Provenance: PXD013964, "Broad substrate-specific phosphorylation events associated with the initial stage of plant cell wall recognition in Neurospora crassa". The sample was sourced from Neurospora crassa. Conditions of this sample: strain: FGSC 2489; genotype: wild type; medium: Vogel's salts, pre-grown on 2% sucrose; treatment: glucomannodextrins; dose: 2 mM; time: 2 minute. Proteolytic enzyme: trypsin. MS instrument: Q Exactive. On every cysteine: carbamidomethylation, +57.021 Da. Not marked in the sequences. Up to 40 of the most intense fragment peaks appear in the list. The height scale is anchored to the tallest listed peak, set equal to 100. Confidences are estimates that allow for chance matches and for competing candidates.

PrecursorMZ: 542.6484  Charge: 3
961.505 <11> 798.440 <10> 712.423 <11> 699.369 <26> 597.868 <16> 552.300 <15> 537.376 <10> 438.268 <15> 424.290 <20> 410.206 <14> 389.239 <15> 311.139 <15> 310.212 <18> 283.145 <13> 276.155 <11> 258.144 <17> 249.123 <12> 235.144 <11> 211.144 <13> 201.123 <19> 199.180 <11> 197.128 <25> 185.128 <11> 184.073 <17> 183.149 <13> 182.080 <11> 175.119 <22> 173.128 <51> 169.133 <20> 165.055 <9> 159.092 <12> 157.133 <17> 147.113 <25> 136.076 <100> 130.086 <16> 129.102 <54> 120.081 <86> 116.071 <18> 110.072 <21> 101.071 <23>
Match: KVPVLQYVFYLEK (confidence 99%)
Calculated mass: 1624.9229 Da
Precursor error: +0.3 ppm
Matched intensity: 67%
Cleavages seen: 9 of 12
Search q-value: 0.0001
Species: Neurospora crassa
Measured neutral mass: 1624.923 Da
Matched peaks: 101.071 -> immonium Q | 120.081 -> immonium F | 129.102 -> y1-H2O | 130.086 -> y1-NH3 | 136.076 -> immonium Y | 147.113 -> y1 | 169.133 -> int VP-CO | 197.128 -> int VP | 211.144 -> b2-NH3 | 258.144 -> y2-H2O | 276.155 -> y2 | 283.145 -> int FY-CO | 310.212 -> int PVL | 311.139 -> int FY | 389.239 -> y3 | 410.206 -> int YVF | 424.290 -> b4 | 438.268 -> int PVLQ | 537.376 -> b5 | 552.300 -> y4 | 699.369 -> y5 | 798.440 -> y6 | 961.505 -> y7